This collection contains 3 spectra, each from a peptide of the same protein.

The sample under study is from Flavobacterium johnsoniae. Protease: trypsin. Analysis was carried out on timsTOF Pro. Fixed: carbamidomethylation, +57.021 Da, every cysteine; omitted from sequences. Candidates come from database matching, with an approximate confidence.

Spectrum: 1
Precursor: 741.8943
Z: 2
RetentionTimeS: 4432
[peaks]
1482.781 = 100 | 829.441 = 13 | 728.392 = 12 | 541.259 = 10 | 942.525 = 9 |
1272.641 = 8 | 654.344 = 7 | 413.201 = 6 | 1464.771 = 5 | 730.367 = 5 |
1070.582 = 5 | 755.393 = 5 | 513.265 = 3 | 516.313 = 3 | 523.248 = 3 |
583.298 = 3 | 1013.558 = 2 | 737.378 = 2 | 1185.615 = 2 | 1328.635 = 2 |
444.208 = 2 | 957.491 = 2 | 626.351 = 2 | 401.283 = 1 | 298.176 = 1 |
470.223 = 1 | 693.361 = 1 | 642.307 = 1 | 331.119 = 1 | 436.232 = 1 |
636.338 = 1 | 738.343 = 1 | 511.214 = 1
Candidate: PLSDGAITPDDILR
Chance of being right: 99%
What each peak is:
401.283 → y3
516.313 → y4
728.392 → y6
829.441 → y7
942.525 → y8
1013.558 → y9
1070.582 → y10
1185.615 → y11
1272.641 → y12
693.361 → y13^2+
298.176 → b3
413.201 → b4
470.223 → b5
541.259 → b6
654.344 → b7
755.393 → b8
523.248 → b6-H2O
636.338 → b7-H2O
737.378 → b8-H2O
513.265 → a6
626.351 → a7
1482.781 → prec

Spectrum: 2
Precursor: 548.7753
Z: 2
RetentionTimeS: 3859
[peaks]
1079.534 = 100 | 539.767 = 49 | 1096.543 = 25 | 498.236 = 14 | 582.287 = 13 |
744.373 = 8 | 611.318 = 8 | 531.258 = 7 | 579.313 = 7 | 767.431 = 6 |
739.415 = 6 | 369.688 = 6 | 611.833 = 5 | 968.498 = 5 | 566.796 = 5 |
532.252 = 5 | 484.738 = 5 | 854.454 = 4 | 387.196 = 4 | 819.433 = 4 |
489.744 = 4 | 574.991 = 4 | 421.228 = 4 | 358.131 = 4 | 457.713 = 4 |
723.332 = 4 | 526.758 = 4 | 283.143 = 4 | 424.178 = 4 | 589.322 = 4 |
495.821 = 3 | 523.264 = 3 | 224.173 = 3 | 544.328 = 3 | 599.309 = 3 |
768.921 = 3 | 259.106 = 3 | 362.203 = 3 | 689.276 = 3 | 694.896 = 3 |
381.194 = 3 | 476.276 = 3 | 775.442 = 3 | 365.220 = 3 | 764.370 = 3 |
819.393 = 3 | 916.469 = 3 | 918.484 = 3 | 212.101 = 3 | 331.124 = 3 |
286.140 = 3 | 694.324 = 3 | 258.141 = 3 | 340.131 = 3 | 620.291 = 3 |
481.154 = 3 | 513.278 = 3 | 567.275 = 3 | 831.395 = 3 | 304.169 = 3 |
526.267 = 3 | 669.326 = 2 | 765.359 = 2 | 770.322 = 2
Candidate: QNDKLYGMK
Chance of being right: 99%
What each peak is:
498.236 → y4
611.318 → y5
739.415 → y6
854.454 → y7
968.498 → y8
484.738 → y8^2+
358.131 → b3
599.309 → b5
819.393 → b7
340.131 → b3-H2O
582.287 → b5-NH3
744.373 → b6-H2O
539.767 → prec-H2O^2+
1096.543 → prec

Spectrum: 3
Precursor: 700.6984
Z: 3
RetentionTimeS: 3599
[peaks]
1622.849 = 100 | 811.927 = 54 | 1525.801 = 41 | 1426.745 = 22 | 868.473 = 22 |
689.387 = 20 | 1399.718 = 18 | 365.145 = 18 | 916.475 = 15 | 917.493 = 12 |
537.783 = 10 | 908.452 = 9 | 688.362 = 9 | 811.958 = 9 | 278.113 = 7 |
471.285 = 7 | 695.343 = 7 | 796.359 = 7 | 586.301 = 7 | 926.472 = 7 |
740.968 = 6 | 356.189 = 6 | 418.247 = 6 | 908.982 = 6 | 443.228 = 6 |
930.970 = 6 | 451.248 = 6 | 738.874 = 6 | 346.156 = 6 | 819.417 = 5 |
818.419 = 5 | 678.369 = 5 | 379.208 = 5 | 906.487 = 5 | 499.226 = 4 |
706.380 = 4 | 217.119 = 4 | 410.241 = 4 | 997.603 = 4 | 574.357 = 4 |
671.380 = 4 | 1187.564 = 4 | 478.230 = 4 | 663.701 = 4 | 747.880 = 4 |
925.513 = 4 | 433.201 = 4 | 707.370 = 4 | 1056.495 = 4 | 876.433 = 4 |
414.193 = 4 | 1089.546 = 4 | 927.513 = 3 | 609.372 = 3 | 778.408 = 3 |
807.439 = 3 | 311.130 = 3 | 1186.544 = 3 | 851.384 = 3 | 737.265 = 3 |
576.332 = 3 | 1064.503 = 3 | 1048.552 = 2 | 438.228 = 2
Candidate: SYNLPVGAHLMVEN[+0.9840]GEKIK
Chance of being right: 98%
What each peak is:
574.357 → y5
689.387 → y6
818.419 → y7
917.493 → y8
1048.552 → y9
1426.745 → y13
1525.801 → y14
1622.849 → y15
811.927 → y15^2+
868.473 → y16^2+
925.513 → y17^2+
365.145 → b3
478.230 → b4
671.380 → y6-H2O
916.475 → y17-H2O^2+
278.113 → internal-YN
379.208 → internal-GAHL
819.417 → y7 isotope

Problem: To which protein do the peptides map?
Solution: DNA-directed RNA polymerase subunit beta' (rpoC, A5FIJ4).

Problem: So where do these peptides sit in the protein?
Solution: SYNLPVGAHLMVENGEKIK (1105-1123), PLSDGAITPDDILR (1215-1228), QNDKLYGMK (1294-1302).

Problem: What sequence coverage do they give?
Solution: 3%, that is 42 of 1436 residues.